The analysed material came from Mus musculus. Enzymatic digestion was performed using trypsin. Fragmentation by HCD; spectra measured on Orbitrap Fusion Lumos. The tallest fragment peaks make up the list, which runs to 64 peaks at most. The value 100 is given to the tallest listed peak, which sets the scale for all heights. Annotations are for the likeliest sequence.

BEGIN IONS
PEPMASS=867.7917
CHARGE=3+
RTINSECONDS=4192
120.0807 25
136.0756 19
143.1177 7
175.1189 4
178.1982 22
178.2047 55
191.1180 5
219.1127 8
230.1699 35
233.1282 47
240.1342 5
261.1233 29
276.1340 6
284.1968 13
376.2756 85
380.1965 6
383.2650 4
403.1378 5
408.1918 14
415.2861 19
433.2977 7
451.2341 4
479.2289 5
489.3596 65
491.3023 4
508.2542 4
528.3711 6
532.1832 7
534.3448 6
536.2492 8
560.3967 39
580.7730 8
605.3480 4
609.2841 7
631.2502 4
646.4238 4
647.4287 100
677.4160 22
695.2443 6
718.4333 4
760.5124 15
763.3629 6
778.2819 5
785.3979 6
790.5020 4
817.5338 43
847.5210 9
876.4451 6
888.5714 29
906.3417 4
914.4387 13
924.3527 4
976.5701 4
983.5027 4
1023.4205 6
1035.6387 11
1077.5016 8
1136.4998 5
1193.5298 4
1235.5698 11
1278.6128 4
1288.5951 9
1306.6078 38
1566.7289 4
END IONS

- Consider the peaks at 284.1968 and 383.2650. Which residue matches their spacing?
  Gap: 99.0682 | Match: valine (V) | Residue mass: 99.0684

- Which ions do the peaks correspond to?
  376.2756 y1 +K[+229.1629]; 489.3596 y2 +L; 560.3967 y3 +A; 647.4287 y4 +S; 760.5124 y5 +I; 817.5338 y6 +G; 888.5714 y7 +A; 1035.6387 y8 +F; 284.1968 b3 +IGI; 383.2650 b4 +V; 785.3979 b8; 914.4387 b9 +E; 1077.5016 b10 +Y; 1235.5698 b12 +TG; 1306.6078 b13 +A; 1566.7289 b15 +PY; 1288.5951 b13-H2O; 143.1177 a2; 1278.6128 a13; 191.1180 internal-FA-CO; 219.1127 internal-FA; 233.1282 internal-PY-CO; 261.1233 internal-PY; 276.1340 internal-FAG; 403.1378 internal-GGC[+57.0215]Q; 408.1918 internal-PYF; 479.2289 internal-APYF; 536.2492 internal-PYFAG; 120.0807 imm(F); 136.0756 imm(Y); 230.1699 intact tag

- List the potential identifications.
  1. IGIVGGC[+57.0215]QEYTGAPYFAGISALK[+229.1629], 99%

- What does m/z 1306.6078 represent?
  m/z 1306.6078 corresponds to b13, i.e. the first 13 residues (IGIVGGCQEYTGA), charge 1+.

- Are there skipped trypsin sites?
  It has none.

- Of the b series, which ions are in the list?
  b3, b4, b8, b9, b10, b12, b13 and b15.

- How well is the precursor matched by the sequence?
  With a calculated m/z of 867.7910, the error comes to +0.8 ppm.